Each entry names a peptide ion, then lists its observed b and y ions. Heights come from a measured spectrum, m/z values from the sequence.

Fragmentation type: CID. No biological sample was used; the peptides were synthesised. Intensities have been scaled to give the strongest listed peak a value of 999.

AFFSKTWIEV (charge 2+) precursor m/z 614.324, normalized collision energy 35
219.113:133 b2 / 247.129:169 y2 /
360.213:104 y3 / 366.181:47 b3 /
388.221:17 y6^2+ / 453.213:118 b4 /
491.263:39 b8^2+ / 505.271:197 y8^2+ /
546.292:165 y4 / 555.785:999 b9^2+ /
581.308:148 b5 / 647.340:81 y5 /
682.356:88 b6 / 775.435:70 y6 /
862.467:202 y7 / 868.435:131 b7 /
981.519:591 b8 / 1009.535:286 y8 /
1110.562:120 b9

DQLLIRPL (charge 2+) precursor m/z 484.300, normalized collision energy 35
229.155:331 y2 / 244.093:455 b2 /
249.674:1 y4^2+ / 306.216:1 y5^2+ /
357.177:505 b3 / 362.758:10 y6^2+ /
370.227:17 b6^2+ / 385.256:530 y3 /
418.753:17 b7^2+ / 426.787:10 y7^2+ /
470.261:530 b4 / 498.340:999 y4 /
583.345:318 b5 / 611.424:598 y5 /
724.508:525 y6 / 739.446:442 b6 /
836.499:1 b7 / 852.567:1 y7

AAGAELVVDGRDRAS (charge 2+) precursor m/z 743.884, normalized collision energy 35
271.140:25 b4 / 333.188:211 y3 /
388.686:34 y7^2+ / 400.183:58 b5 /
438.220:32 y8^2+ / 448.215:52 y4 /
487.754:22 y9^2+ / 513.267:181 b6 /
520.280:3 b11^2+ / 544.296:230 y10^2+ /
577.794:7 b12^2+ / 604.316:12 y5 /
608.818:29 y11^2+ / 612.335:313 b7 /
644.336:269 y12^2+ / 655.844:370 b13^2+ /
661.338:999 y6 / 672.847:104 y13^2+ /
691.363:204 b14^2+ / 708.365:48 y14^2+ /
711.404:140 b8 / 776.365:69 y7 /
826.430:246 b9 / 875.433:48 y8 /
883.452:4 b10 / 974.501:21 y9 /
1039.553:46 b11 / 1087.585:7 y10 /
1154.580:298 b12 / 1216.628:3 y11 /
1287.665:1 y12 / 1310.681:4 b13 /
1344.687:1 y13

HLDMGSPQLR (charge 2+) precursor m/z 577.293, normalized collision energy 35
175.119:9 y1 / 251.150:326 b2 /
288.203:7 y2 / 321.139:1 b6^2+ /
366.177:80 b3 / 369.666:1 b7^2+ /
394.708:3 y7^2+ / 416.262:3 y3 /
433.695:2 b8^2+ / 452.221:1 y8^2+ /
490.237:6 b9^2+ / 497.218:88 b4 /
508.763:4 y9^2+ / 513.314:97 y4 /
554.239:38 b5 / 600.346:42 y5 /
641.271:55 b6 / 657.368:217 y6 /
738.324:1 b7 / 788.408:274 y7 /
866.383:13 b8 / 903.435:999 y8 /
979.467:25 b9 / 1016.519:196 y9

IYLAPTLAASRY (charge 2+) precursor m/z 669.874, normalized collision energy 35
277.155:225 b2 / 338.182:20 y2 /
390.239:261 b3 / 391.214:32 y7^2+ /
425.214:52 y3 / 439.740:40 y8^2+ /
461.276:264 b4 / 475.259:21 y9^2+ /
496.251:79 y4 / 531.801:27 y10^2+ /
558.329:8 b5 / 567.289:104 y5 /
579.338:395 b11^2+ / 613.332:18 y11^2+ /
659.376:9 b6 / 680.373:21 y6 /
772.460:66 b7 / 781.420:19 y7 /
843.497:54 b8 / 878.473:999 y8 /
914.535:39 b9 / 949.510:277 y9 /
1001.567:17 b10 / 1062.594:311 y10 /
1157.668:16 b11 / 1225.658:8 y11

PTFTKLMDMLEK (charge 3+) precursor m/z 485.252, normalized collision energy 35
147.113:20 y1 / 195.123:2 y3^2+ /
199.108:91 b2 / 276.155:14 y2 /
288.163:10 b5^2+ / 344.705:40 b6^2+ /
346.176:18 b3 / 383.677:12 y6^2+ /
389.239:29 y3 / 410.225:24 b7^2+ /
440.219:45 y7^2+ / 447.224:38 b4 /
467.739:94 b8^2+ / 504.267:59 y8^2+ /
520.280:128 y4 / 533.259:18 b9^2+ /
554.791:107 y9^2+ / 575.319:97 b5 /
589.801:26 b10^2+ / 628.325:999 y10^2+ /
635.307:170 y5 / 654.322:48 b11^2+ /
678.849:836 y11^2+ / 688.403:19 b6 /
766.347:179 y6 / 819.443:11 b7 /
879.431:80 y7 / 934.470:11 b8 /
1007.526:13 y8 / 1065.511:12 b9 /
1108.574:5 y9 / 1178.595:6 b10

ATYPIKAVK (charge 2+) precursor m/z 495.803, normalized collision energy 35
147.113:26 y1 / 173.092:57 b2 /
246.181:10 y2 / 317.218:33 y3 /
328.229:73 y6^2+ / 336.155:10 b3 /
409.760:895 y7^2+ / 422.750:10 b8^2+ /
433.208:19 b4 / 445.313:12 y4 /
460.284:89 y8^2+ / 546.292:9 b5 /
558.397:33 y5 / 655.450:999 y6 /
674.387:5 b6 / 745.424:25 b7 /
818.513:283 y7 / 844.493:168 b8

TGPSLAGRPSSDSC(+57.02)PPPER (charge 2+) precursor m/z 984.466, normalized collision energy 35
343.161:1 b4 / 401.214:11 y3 /
419.233:4 b9^2+ / 456.245:6 b5 /
498.267:16 y4 / 522.724:2 y9^2+ /
527.282:6 b6 / 563.778:2 b12^2+ /
566.240:7 y10^2+ / 584.304:1 b7 /
595.320:180 y5 / 607.294:1 b13^2+ /
614.767:3 y11^2+ / 687.309:11 b14^2+ /
692.817:10 y12^2+ / 721.328:12 y13^2+ /
740.405:108 b8 / 755.350:36 y6 /
784.362:10 b16^2+ / 813.389:18 y15^2+ /
832.888:3 b17^2+ / 837.458:13 b9 /
842.383:999 y7 / 856.905:8 y16^2+ /
897.410:17 b18^2+ / 905.431:30 y17^2+ /
924.490:15 b10 / 933.942:18 y18^2+ /
957.409:36 y8 / 1011.522:9 b11 /
1044.442:15 y9 / 1126.549:930 b12 /
1131.474:9 y10 / 1213.581:24 b13 /
1228.526:286 y11 / 1373.611:129 b14 /
1384.627:2 y12 / 1441.649:3 y13 /
1470.664:23 b15 / 1512.686:2 y14 /
1567.717:5 b16 / 1793.812:68 b18

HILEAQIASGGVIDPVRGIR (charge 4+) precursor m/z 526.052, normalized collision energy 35
173.116:23 y3^2+ / 175.119:14 y1 /
233.154:12 y6^3+ / 247.142:10 b4^2+ /
251.150:31 b2 / 251.166:31 y4^2+ /
271.496:5 y7^3+ / 282.661:39 b5^2+ /
288.203:16 y2 / 309.191:5 y8^3+ /
342.214:13 y9^3+ / 345.224:23 y3 /
346.690:131 b6^2+ / 349.227:279 y6^2+ /
361.221:34 y10^3+ / 364.234:34 b3 /
380.228:21 y11^3+ / 403.232:504 b7^2+ /
409.239:122 y12^3+ / 432.918:90 y13^3+ /
438.751:999 b8^2+ / 463.283:284 y8^2+ /
470.612:164 y14^3+ / 482.267:533 b9^2+ /
493.277:93 b4 / 512.817:209 y9^2+ /
513.298:209 y15^3+ / 536.978:15 y16^3+ /
539.288:81 b11^2+ / 541.327:620 y10^2+ /
564.314:101 b5 / 569.838:547 y11^2+ /
586.328:17 b17^3+ / 588.822:123 b12^2+ /
600.394:38 y5 / 605.336:34 b18^3+ /
613.354:898 y12^2+ / 617.686:15 y18^3+ /
645.364:35 b13^2+ / 648.873:679 y13^2+ /
655.381:9 y19^3+ / 692.373:404 b6 /
697.447:98 y6 / 702.878:26 b14^2+ /
705.415:218 y14^2+ / 751.404:8 b15^2+ /
769.444:13 y15^2+ / 804.963:9 y16^2+ /
805.457:147 b7 / 869.484:5 y17^2+ /
876.494:33 b8 / 878.989:8 b17^2+ /
907.500:52 b18^2+ / 925.558:1 y8 /
963.526:4 b9 / 982.568:1 y19^2+ /
1024.626:2 y9 / 1077.569:10 b11 /
1081.648:1 y10 / 1176.637:1 b12

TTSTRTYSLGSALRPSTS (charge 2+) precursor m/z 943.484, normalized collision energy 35
290.135:1 b3 / 294.130:5 y3 /
391.182:92 y4 / 438.233:3 y9^2+ /
506.259:7 b9^2+ / 538.291:13 y11^2+ /
547.283:161 y5 / 578.286:13 b11^2+ /
613.804:26 b12^2+ / 648.331:43 b6 /
660.367:69 y6 / 670.346:21 y13^2+ /
731.405:151 y7 / 748.397:999 y14^2+ /
796.923:24 b15^2+ / 798.921:114 y15^2+ /
811.394:60 b7 / 818.437:113 y8 /
840.439:47 b16^2+ / 842.437:139 y16^2+ /
875.458:345 y9 / 890.963:340 b17^2+ /
892.961:72 y17^2+ / 898.427:133 b8 /
988.542:157 y10 / 1011.511:105 b9 /
1068.532:43 b10 / 1075.574:230 y11 /
1155.564:60 b11 / 1226.601:129 b12 /
1238.638:202 y12 / 1339.685:449 y13 /
1495.786:12 y14 / 1596.834:1 y15

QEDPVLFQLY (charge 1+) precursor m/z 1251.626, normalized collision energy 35
373.135:9 b3 / 423.224:22 y3 /
470.188:2 b4 / 569.257:66 b5 /
570.292:70 y4 / 682.341:236 b6 /
683.376:127 y5 / 782.445:9 y6 /
829.409:671 b7 / 879.497:341 y7 /
957.468:717 b8 / 994.524:106 y8 /
1070.552:999 b9 / 1123.567:13 y9